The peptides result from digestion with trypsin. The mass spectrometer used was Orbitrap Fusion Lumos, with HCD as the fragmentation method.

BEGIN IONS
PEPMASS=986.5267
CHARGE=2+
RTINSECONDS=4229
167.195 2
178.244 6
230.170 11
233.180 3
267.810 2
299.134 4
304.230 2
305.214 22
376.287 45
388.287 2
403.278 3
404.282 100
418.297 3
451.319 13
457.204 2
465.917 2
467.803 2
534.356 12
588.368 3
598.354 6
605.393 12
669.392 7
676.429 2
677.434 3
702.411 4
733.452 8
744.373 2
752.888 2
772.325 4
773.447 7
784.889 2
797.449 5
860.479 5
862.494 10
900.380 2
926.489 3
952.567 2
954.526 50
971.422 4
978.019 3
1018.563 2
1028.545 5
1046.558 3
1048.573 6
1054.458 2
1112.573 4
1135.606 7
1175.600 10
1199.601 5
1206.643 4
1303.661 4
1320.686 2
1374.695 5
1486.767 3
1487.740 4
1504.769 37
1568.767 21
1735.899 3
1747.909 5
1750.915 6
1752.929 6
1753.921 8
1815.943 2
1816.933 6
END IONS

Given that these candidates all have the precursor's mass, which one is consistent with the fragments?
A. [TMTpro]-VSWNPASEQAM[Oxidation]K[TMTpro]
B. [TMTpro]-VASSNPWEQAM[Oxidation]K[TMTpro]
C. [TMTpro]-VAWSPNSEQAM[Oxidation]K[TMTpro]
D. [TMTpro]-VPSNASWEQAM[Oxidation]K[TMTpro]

Option D. Matched b and y ions: 12 for A, 14 for B, 12 for C and 18 for D.

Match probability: 0.99
Fragment ions: 299.134: internal PSN; 305.214: intact tag; 376.287: a1; 404.282: b1; 451.319: y1; 457.204: internal PSNAS; 534.356: y2-CH4SO; 588.368: b3; 598.354: y2; 605.393: y3-CH4SO; 669.392: y3; 702.411: b4; 733.452: y4-CH4SO; 752.888: y11-CH4SO^2; 773.447: b5; 784.889: y11^2; 797.449: y4; 860.479: b6; 862.494: y5-CH4SO; 926.489: y5; 954.526: p-CH4SO^2; 978.019: p-NH3^2; 1018.563: a7; 1028.545: b7-H2O; 1046.558: b7; 1048.573: y6-CH4SO; 1112.573: y6; 1135.606: y7-CH4SO; 1175.600: b8; 1199.601: y7; 1206.643: y8-CH4SO; 1303.661: b9; 1320.686: y9-CH4SO; 1374.695: b10; 1504.769: y11-CH4SO; 1568.767: y11